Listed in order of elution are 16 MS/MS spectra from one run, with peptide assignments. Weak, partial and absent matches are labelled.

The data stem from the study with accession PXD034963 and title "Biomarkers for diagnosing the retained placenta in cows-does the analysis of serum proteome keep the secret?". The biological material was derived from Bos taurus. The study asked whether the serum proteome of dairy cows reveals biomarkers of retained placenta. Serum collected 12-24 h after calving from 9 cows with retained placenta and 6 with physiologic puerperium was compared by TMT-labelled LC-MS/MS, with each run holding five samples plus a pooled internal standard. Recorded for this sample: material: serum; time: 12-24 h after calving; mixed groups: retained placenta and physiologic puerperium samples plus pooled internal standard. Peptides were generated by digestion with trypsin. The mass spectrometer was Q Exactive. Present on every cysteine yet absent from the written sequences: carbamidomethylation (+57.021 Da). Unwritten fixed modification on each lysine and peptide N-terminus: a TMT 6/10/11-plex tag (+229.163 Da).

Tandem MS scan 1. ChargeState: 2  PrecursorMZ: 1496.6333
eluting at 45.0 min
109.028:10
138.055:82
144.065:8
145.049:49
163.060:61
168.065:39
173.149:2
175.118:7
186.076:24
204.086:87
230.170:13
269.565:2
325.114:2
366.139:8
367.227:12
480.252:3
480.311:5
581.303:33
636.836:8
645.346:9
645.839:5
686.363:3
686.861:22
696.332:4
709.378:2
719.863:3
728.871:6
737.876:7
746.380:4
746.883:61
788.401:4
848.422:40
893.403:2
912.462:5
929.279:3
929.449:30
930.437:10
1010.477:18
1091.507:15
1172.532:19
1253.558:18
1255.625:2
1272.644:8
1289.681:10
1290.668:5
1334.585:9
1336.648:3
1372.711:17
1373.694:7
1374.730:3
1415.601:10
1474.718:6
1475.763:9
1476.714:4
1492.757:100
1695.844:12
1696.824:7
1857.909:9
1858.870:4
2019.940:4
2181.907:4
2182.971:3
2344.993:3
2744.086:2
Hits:
  HLN(+1702.58)DTFSAR [probable]
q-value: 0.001
Observed mass: 2991.252 Da
Stretches of unproven order: F6-A8
Peak labels: 138.055 = HexNAc fragment | 144.065 = HexNAc fragment | 168.065 = HexNAc-2H2O | 175.118 = y1+ | 186.076 = HexNAc-H2O | 204.086 = HexNAc | 230.170 = whole tag | 366.139 = HexHexNAc | 367.227 = b1+ | 480.252 = y4+ | 480.311 = b2+ | 581.303 = y5+ | 645.346 = Y0++ | 696.332 = y6+ | 709.378 = b4+ | 746.883 = Y1++ | 848.422 = Y2++ | 929.449 = Y3++ | 1010.477 = Y4++ | 1091.507 = Y5++ | 1289.681 = Y0+ | 1492.757 = Y1+ | 1695.844 = Y2+ | 2019.940 = Y4+

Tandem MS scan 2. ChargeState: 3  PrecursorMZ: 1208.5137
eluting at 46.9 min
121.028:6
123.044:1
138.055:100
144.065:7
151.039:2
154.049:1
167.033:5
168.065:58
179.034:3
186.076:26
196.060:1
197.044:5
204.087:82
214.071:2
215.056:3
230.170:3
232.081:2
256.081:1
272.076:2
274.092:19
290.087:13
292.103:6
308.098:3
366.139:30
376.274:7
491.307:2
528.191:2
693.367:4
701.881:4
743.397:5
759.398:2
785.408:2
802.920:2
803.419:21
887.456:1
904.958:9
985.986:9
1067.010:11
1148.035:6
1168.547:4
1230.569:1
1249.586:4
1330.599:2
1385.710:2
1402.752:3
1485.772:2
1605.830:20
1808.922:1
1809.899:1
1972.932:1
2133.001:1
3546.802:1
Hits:
  N(+2220.77)ATQHMDK [probable]
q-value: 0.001
Observed mass: 3622.519 Da
Stretches of unproven order: N1-T3, H5-M6
Peak labels: 138.055 = HexNAc fragment | 144.065 = HexNAc fragment | 168.065 = HexNAc-2H2O | 186.076 = HexNAc-H2O | 204.087 = HexNAc | 230.170 = whole tag | 274.092 = NeuAc-H2O | 290.087 = NeuGc-H2O | 292.103 = NeuAc | 308.098 = NeuGc | 366.139 = HexHexNAc | 376.274 = y1+ | 491.307 = y2+ | 528.191 = Hex2HexNAc | 701.881 = Y0++ | 759.398 = y4+ | 803.419 = Y1++ | 887.456 = y5+ | 904.958 = Y2++ | 985.986 = Y3++ | 1067.010 = Y4++ | 1148.035 = Y5++ | 1402.752 = Y0+ | 1605.830 = Y1+ | 1808.922 = Y2+ | 2133.001 = Y4+

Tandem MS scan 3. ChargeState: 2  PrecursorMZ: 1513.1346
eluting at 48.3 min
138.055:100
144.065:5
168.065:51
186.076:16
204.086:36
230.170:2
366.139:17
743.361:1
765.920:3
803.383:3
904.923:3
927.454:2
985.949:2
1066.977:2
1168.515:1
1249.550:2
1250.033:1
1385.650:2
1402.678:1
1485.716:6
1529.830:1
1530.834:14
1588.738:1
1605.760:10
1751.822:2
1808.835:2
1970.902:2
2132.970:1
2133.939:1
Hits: no reliable match
Observed mass: 3024.255 Da

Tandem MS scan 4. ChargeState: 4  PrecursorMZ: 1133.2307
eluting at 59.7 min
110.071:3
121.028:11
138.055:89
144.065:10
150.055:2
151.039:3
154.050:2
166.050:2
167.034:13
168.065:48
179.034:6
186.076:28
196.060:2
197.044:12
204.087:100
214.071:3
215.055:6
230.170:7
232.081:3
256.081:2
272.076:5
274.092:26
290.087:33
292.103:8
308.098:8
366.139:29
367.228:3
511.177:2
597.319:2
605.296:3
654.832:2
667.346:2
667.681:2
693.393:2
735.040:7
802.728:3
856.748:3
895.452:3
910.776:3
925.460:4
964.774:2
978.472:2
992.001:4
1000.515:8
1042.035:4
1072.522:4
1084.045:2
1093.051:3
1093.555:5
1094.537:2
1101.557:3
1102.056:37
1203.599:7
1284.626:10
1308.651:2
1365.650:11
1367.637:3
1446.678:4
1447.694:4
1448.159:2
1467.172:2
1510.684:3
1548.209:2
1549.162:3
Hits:
  HTEQAEFHVSDN(+2527.86)K with an M+2 precursor [probable]
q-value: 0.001
Observed mass: 4528.894 Da (M+2 peak)
Stretches of unproven order: T2-E3, Q4-E6, S10-K13
Peak labels: 110.071 = imm. H | 138.055 = HexNAc fragment | 144.065 = HexNAc fragment | 168.065 = HexNAc-2H2O | 186.076 = HexNAc-H2O | 204.087 = HexNAc | 230.170 = whole tag | 274.092 = NeuAc-H2O | 290.087 = NeuGc-H2O | 292.103 = NeuAc | 308.098 = NeuGc | 366.139 = HexHexNAc | 367.228 = b1+ | 597.319 = b3+ | 605.296 = b8++ | 654.832 = b9++ | 667.346 = Y0+++ | 667.681 = Y0+++ isotope | 735.040 = Y1+++ | 802.728 = Y2+++ | 856.748 = Y3+++ | 910.776 = Y4+++ | 925.460 = b6+ | 964.774 = Y5+++ | 1000.515 = Y0++ | 1072.522 = b7+ | 1102.056 = Y1++ | 1203.599 = Y2++ | 1284.626 = Y3++ | 1308.651 = b9+ | 1365.650 = Y4++ | 1446.678 = Y5++

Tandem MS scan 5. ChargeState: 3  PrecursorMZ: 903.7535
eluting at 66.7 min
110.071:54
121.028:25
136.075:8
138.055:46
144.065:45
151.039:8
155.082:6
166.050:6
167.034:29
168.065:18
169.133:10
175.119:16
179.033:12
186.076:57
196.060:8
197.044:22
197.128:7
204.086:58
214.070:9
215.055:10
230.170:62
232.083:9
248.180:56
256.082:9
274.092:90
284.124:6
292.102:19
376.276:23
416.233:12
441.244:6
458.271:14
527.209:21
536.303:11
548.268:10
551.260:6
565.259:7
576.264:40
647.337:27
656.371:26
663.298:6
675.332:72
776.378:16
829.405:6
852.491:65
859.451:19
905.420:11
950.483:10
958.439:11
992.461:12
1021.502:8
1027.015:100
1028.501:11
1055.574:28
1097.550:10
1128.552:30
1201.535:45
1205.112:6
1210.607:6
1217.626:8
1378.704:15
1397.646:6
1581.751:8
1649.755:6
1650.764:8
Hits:
  GECVPGEQDPVPTPVSR plus O-linked sugar of composition HexNAc1Hex1NeuAc1 (+656.228 Da), site not determined [probable]
Observed mass: 2708.239 Da
Peak labels: 138.055 = HexNAc fragment | 144.065 = HexNAc fragment | 155.082 = int PG | 168.065 = HexNAc-2H2O | 169.133 = int VP-CO | 175.119 = y1+ | 186.076 = HexNAc-H2O | 197.128 = int VP | 204.086 = HexNAc | 230.170 = whole tag | 274.092 = NeuAc-H2O | 284.124 = int PGE | 292.102 = NeuAc | 416.233 = b2+ | 441.244 = y4-NH3+ | 458.271 = y4+ | 527.209 = int PGEQD | 548.268 = a3+ | 576.264 = b3+ | 647.337 = a4+ | 656.371 = y6+ | 675.332 = b4+ | 829.405 = b6+ | 852.491 = y8+ | 950.483 = y9-NH3+ | 958.439 = b7+ | 1027.015 = Y0++ | 1128.552 = Y1++ | 1201.535 = b9+ | 1378.704 = y13+ | 1397.646 = b11+

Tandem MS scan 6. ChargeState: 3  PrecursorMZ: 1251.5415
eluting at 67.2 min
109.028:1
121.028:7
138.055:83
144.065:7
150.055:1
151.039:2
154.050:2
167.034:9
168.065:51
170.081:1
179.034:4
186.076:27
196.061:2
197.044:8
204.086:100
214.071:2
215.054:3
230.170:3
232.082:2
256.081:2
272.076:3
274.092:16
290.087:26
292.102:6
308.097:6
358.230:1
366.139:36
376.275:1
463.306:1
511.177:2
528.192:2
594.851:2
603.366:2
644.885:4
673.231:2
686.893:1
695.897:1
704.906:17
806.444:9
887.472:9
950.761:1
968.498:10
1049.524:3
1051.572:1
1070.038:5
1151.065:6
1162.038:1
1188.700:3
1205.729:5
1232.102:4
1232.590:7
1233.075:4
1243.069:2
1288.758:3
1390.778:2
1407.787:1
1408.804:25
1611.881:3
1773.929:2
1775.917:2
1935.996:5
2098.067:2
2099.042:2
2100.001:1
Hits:
  QN(+2544.87)GTLSK with an M+2 precursor [probable]
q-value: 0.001
Observed mass: 3751.603 Da (M+2 peak)
Stretches of unproven order: N2-L5
Peak labels: 138.055 = HexNAc fragment | 144.065 = HexNAc fragment | 168.065 = HexNAc-2H2O | 186.076 = HexNAc-H2O | 204.086 = HexNAc | 230.170 = whole tag | 274.092 = NeuAc-H2O | 290.087 = NeuGc-H2O | 292.102 = NeuAc | 308.097 = NeuGc | 358.230 = b1+ | 366.139 = HexHexNAc | 376.275 = y1+ | 463.306 = y2+ | 528.192 = Hex2HexNAc | 603.366 = Y0++ | 704.906 = Y1++ | 806.444 = Y2++ | 887.472 = Y3++ | 968.498 = Y4++ | 1049.524 = Y5++ | 1205.729 = Y0+ | 1408.804 = Y1+ | 1611.881 = Y2+ | 1773.929 = Y3+ | 1935.996 = Y4+ | 2098.067 = Y5+

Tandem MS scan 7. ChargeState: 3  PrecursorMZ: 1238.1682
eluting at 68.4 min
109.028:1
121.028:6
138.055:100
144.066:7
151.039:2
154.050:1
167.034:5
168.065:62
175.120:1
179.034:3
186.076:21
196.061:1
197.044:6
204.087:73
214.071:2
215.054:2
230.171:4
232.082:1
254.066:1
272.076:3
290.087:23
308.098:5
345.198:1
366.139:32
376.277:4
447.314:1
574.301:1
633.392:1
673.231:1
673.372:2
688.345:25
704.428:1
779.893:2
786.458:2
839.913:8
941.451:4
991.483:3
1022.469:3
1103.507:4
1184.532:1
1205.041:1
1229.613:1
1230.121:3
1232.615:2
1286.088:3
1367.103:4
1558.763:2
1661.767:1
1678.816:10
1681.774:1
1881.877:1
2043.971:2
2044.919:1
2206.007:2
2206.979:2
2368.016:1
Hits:
  EN(+2236.76)ISDPTSPMR [probable]
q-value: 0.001
Observed mass: 3711.483 Da
Stretches of unproven order: E1-S4, P6-M10
Peak labels: 138.055 = HexNAc fragment | 144.066 = HexNAc fragment | 168.065 = HexNAc-2H2O | 175.120 = y1+ | 186.076 = HexNAc-H2O | 204.087 = HexNAc | 230.171 = whole tag | 290.087 = NeuGc-H2O | 308.098 = NeuGc | 366.139 = HexHexNAc | 673.372 = b4+ | 688.345 = y6+ | 839.913 = Y1++ | 941.451 = Y2++ | 1022.469 = Y3++ | 1103.507 = Y4++ | 1184.532 = Y5++ | 1678.816 = Y1+ | 1881.877 = Y2+ | 2043.971 = Y3+ | 2206.007 = Y4+ | 2368.016 = Y5+

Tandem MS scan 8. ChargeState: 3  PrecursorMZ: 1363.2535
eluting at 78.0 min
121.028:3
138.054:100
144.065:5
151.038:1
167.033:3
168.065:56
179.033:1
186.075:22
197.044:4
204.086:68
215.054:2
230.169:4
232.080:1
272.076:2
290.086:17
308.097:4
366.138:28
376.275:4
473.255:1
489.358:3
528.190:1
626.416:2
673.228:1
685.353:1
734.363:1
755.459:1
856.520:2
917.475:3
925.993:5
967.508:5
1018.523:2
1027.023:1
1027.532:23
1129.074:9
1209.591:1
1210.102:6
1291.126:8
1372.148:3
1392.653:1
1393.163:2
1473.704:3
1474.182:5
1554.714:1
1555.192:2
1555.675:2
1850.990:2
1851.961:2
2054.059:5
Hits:
  NENFN(+2236.76)FTEHLK [probable]
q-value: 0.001
Observed mass: 4086.739 Da
Stretches of unproven order: N1-E2, N3-F4, N5-T7
Peak labels: 138.054 = HexNAc fragment | 144.065 = HexNAc fragment | 168.065 = HexNAc-2H2O | 186.075 = HexNAc-H2O | 204.086 = HexNAc | 230.169 = whole tag | 290.086 = NeuGc-H2O | 308.097 = NeuGc | 366.138 = HexHexNAc | 376.275 = y1+ | 473.255 = b2+ | 489.358 = y2+ | 528.190 = Hex2HexNAc | 626.416 = y3+ | 685.353 = Y1+++ | 734.363 = b4+ | 755.459 = y4+ | 925.993 = Y0++ | 1027.532 = Y1++ | 1129.074 = Y2++ | 1210.102 = Y3++ | 1291.126 = Y4++ | 1372.148 = Y5++ | 1850.990 = Y0+ | 2054.059 = Y1+

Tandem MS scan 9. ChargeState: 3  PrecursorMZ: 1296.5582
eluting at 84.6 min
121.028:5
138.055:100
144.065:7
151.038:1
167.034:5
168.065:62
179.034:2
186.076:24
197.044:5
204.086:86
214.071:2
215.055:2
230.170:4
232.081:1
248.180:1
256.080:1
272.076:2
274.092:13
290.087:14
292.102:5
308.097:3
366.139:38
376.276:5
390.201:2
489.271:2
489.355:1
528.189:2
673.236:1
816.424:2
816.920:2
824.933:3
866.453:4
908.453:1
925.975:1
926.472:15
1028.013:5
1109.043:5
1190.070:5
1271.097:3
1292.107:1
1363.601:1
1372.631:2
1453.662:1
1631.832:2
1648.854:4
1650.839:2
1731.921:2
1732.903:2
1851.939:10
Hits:
  CVYNCSFIK, glycosylated (about 2239 Da of glycan, composition uncertain) [probable]
Observed mass: 3886.653 Da
Peak labels: 138.055 = HexNAc fragment | 144.065 = HexNAc fragment | 168.065 = HexNAc-2H2O | 186.076 = HexNAc-H2O | 204.086 = HexNAc | 230.170 = whole tag | 366.139 = HexHexNAc | 376.276 = y1+ | 390.201 = b1+ | 489.271 = b2+ | 489.355 = y2+ | 528.189 = Hex2HexNAc | 824.933 = Y0++ | 866.453 = y5-NH3+ | 926.472 = Y1++ | 1028.013 = Y2++ | 1109.043 = Y3++ | 1190.070 = Y4++ | 1271.097 = Y5++ | 1648.854 = Y0+ | 1851.939 = Y1+

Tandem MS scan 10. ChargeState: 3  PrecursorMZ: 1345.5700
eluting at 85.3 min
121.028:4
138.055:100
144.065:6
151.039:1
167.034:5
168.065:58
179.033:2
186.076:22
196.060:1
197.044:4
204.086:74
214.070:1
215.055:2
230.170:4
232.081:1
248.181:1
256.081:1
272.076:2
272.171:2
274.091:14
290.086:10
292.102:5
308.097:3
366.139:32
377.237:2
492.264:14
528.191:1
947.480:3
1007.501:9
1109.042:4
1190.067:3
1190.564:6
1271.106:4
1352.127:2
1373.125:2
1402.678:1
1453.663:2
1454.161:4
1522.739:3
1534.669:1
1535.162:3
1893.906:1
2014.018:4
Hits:
  FDPVTGEVNSTYPR plus an N-glycan near 2223 Da; its composition is open, taking the precursor as the M+1 isotope peak [probable]
Observed mass: 4033.688 Da
Peak labels: 138.055 = HexNAc fragment | 144.065 = HexNAc fragment | 168.065 = HexNAc-2H2O | 186.076 = HexNAc-H2O | 204.086 = HexNAc | 230.170 = whole tag | 272.171 = y2+ | 366.139 = HexHexNAc | 377.237 = b1+ | 492.264 = b2+ | 528.191 = Hex2HexNAc | 1007.501 = Y1++ | 1109.042 = Y2++ | 1190.067 = Y3++ | 1190.564 = Y3++ isotope | 1271.106 = Y4++ | 1352.127 = Y5++ | 1522.739 = b12-NH3+ | 2014.018 = Y1+

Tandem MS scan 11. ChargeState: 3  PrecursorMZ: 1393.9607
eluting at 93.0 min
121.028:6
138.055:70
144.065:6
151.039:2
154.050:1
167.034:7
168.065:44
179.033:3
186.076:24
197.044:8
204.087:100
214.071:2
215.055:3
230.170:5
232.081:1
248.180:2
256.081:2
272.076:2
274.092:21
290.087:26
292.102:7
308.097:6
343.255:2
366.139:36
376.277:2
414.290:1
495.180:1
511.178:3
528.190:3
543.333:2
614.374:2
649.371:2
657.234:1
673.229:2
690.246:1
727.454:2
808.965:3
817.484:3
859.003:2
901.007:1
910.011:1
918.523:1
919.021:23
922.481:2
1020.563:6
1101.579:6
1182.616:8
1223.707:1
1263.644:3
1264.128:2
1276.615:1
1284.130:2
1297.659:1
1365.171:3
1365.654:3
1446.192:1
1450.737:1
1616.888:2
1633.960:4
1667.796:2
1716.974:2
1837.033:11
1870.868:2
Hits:
  LAEALTTSQNK carrying about 2545 Da of N-glycan of unsettled composition, taking the precursor as the M+1 isotope peak [probable]
Observed mass: 4178.860 Da
Peak labels: 138.055 = HexNAc fragment | 144.065 = HexNAc fragment | 168.065 = HexNAc-2H2O | 186.076 = HexNAc-H2O | 204.087 = HexNAc | 230.170 = whole tag | 290.087 = NeuGc-H2O | 308.097 = NeuGc | 343.255 = b1+ | 366.139 = HexHexNAc | 376.277 = y1+ | 414.290 = b2+ | 528.190 = Hex2HexNAc | 543.333 = b3+ | 614.374 = b4+ | 727.454 = b5+ | 817.484 = Y0++ | 919.021 = Y1++ | 1020.563 = Y2++ | 1101.579 = Y3++ | 1182.616 = Y4++ | 1263.644 = Y5++ | 1633.960 = Y0+ | 1837.033 = Y1+

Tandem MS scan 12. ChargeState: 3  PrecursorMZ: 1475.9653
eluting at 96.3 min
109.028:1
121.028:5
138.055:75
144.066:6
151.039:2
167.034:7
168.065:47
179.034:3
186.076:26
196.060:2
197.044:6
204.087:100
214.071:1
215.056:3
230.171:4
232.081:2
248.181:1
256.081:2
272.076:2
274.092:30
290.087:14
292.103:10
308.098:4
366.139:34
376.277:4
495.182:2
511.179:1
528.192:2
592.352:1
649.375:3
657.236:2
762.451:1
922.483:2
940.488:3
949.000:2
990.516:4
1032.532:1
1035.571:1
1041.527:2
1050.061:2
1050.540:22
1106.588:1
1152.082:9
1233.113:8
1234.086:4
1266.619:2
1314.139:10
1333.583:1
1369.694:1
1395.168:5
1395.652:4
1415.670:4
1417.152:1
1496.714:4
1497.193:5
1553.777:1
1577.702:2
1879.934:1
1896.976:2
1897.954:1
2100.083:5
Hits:
  N(+2527.86)SSLCALCIGSEK with an M+1 precursor [probable]
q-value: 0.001
Observed mass: 4424.874 Da (M+1 peak)
Stretches of unproven order: S2-L4, S11-E12
Peak labels: 138.055 = HexNAc fragment | 144.066 = HexNAc fragment | 168.065 = HexNAc-2H2O | 186.076 = HexNAc-H2O | 204.087 = HexNAc | 230.171 = whole tag | 274.092 = NeuAc-H2O | 290.087 = NeuGc-H2O | 292.103 = NeuAc | 308.098 = NeuGc | 366.139 = HexHexNAc | 376.277 = y1+ | 528.192 = Hex2HexNAc | 592.352 = y3+ | 649.375 = y4+ | 657.236 = HexHexNAcNeuAc | 762.451 = y5+ | 922.483 = y6+ | 949.000 = Y0++ | 1035.571 = y7+ | 1050.540 = Y1++ | 1106.588 = y8+ | 1152.082 = Y2++ | 1233.113 = Y3++ | 1266.619 = y9+ | 1314.139 = Y4++ | 1395.168 = Y5++ | 1553.777 = y12+ | 1896.976 = Y0+ | 2100.083 = Y1+

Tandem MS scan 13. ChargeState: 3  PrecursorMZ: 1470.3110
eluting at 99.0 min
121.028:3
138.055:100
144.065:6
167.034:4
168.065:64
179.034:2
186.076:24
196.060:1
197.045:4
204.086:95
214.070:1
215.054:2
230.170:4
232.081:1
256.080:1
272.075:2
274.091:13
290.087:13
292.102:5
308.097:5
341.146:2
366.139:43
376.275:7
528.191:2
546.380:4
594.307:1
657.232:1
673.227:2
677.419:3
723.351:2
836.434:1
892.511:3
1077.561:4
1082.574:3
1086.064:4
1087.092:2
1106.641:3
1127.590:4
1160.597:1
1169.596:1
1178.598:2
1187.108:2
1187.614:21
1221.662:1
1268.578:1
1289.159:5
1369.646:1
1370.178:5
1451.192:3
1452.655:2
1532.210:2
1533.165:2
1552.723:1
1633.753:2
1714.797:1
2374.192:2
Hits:
  SNYELNDTLSQMGIK, glycosylated (about 2238 Da of glycan, composition uncertain) [probable]
Observed mass: 4407.911 Da
Peak labels: 138.055 = HexNAc fragment | 144.065 = HexNAc fragment | 168.065 = HexNAc-2H2O | 186.076 = HexNAc-H2O | 204.086 = HexNAc | 230.170 = whole tag | 274.091 = NeuAc-H2O | 292.102 = NeuAc | 366.139 = HexHexNAc | 376.275 = y1+ | 528.191 = Hex2HexNAc | 546.380 = y3+ | 594.307 = b3+ | 657.232 = HexHexNAcNeuAc | 677.419 = y4+ | 723.351 = b4+ | 836.434 = b5+ | 892.511 = y6+ | 1086.064 = Y0++ | 1106.641 = y8+ | 1187.614 = Y1++ | 1221.662 = y9+ | 1289.159 = Y2++ | 1370.178 = Y3++ | 1451.192 = Y4++

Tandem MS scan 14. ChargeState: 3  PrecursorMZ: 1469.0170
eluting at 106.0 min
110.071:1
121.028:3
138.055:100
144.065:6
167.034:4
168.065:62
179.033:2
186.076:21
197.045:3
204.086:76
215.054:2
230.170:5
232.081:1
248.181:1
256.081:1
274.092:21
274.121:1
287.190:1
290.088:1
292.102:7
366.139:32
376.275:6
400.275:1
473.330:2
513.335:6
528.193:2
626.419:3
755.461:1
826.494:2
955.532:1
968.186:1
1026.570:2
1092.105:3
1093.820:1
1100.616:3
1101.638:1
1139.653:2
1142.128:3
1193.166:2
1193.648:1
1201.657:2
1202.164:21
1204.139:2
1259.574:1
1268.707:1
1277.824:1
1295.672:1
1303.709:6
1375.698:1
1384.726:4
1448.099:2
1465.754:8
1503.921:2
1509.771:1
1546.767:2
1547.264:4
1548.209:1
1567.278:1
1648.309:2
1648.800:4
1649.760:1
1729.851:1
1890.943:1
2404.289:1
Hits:
  GLGFN(+2204.77)LTELAEAEIHK [probable]
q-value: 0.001
Observed mass: 4404.029 Da
Stretches of unproven order: G3-T7
Peak labels: 110.071 = imm. H | 138.055 = HexNAc fragment | 144.065 = HexNAc fragment | 168.065 = HexNAc-2H2O | 186.076 = HexNAc-H2O | 204.086 = HexNAc | 230.170 = whole tag | 274.092 = NeuAc-H2O | 287.190 = b1+ | 292.102 = NeuAc | 366.139 = HexHexNAc | 376.275 = y1+ | 400.275 = b2+ | 513.335 = y2+ | 528.193 = Hex2HexNAc | 626.419 = y3+ | 755.461 = y4+ | 826.494 = y5+ | 955.532 = y6+ | 1026.570 = y7+ | 1100.616 = Y0++ | 1139.653 = y8+ | 1202.164 = Y1++ | 1268.707 = y9+ | 1303.709 = Y2++ | 1384.726 = Y3++ | 1465.754 = Y4++ | 1546.767 = Y5++ | 1547.264 = Y5++ isotope

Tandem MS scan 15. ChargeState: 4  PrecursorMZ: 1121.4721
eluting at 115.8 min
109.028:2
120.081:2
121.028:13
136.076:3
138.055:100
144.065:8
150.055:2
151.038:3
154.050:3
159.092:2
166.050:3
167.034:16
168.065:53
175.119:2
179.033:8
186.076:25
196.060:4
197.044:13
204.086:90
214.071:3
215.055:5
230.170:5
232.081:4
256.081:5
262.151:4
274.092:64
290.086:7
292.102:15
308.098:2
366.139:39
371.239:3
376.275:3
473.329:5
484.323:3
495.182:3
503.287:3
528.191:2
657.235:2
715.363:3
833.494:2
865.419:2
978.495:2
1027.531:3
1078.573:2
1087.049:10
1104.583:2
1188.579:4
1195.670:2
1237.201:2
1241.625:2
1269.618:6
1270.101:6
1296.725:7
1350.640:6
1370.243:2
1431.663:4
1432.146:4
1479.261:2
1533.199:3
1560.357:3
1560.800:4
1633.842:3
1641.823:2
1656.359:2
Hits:
  LCPDCPLLAPLN(+2511.86)DSR with an M+1 precursor [probable]
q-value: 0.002
Observed mass: 4481.859 Da (M+1 peak)
Stretches of unproven order: L1-C2, P3-D4, C5-D13
Peak labels: 138.055 = HexNAc fragment | 144.065 = HexNAc fragment | 168.065 = HexNAc-2H2O | 175.119 = y1+ | 186.076 = HexNAc-H2O | 204.086 = HexNAc | 230.170 = whole tag | 262.151 = y2+ | 274.092 = NeuAc-H2O | 290.086 = NeuGc-H2O | 292.102 = NeuAc | 308.098 = NeuGc | 366.139 = HexHexNAc | 503.287 = b2+ | 528.191 = Hex2HexNAc | 657.235 = HexHexNAcNeuAc | 715.363 = b4+ | 1078.573 = y10-NH3+ | 1087.049 = Y1++ | 1188.579 = Y2++ | 1269.618 = Y3++ | 1350.640 = Y4++ | 1431.663 = Y5++

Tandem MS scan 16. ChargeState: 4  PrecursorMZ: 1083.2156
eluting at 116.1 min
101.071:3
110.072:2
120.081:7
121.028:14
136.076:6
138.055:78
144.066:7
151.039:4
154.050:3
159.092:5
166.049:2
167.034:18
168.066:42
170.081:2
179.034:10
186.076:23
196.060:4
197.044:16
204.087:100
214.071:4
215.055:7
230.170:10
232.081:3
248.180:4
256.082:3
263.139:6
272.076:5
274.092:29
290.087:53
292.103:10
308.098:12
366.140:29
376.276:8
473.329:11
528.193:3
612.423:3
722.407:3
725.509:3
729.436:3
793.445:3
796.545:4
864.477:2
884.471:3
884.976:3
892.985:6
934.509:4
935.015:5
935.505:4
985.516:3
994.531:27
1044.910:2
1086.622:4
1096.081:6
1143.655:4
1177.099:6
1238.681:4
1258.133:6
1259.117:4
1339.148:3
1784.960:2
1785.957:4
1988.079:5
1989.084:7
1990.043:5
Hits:
  TFMLAASWN(+2544.87)GTK [probable]
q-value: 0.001
Observed mass: 4328.833 Da
Stretches of unproven order: T1-L4, S7-T11
Peak labels: 120.081 = imm. F | 138.055 = HexNAc fragment | 144.066 = HexNAc fragment | 159.092 = imm. W | 168.066 = HexNAc-2H2O | 186.076 = HexNAc-H2O | 204.087 = HexNAc | 230.170 = whole tag | 274.092 = NeuAc-H2O | 290.087 = NeuGc-H2O | 292.103 = NeuAc | 308.098 = NeuGc | 366.140 = HexHexNAc | 376.276 = y1+ | 528.193 = Hex2HexNAc | 722.407 = b4+ | 793.445 = b5+ | 864.477 = b6+ | 892.985 = Y0++ | 994.531 = Y1++ | 1096.081 = Y2++ | 1177.099 = Y3++ | 1258.133 = Y4++ | 1339.148 = Y5++ | 1784.960 = Y0+ | 1785.957 = Y0+ isotope | 1988.079 = Y1+ | 1989.084 = Y1+ isotope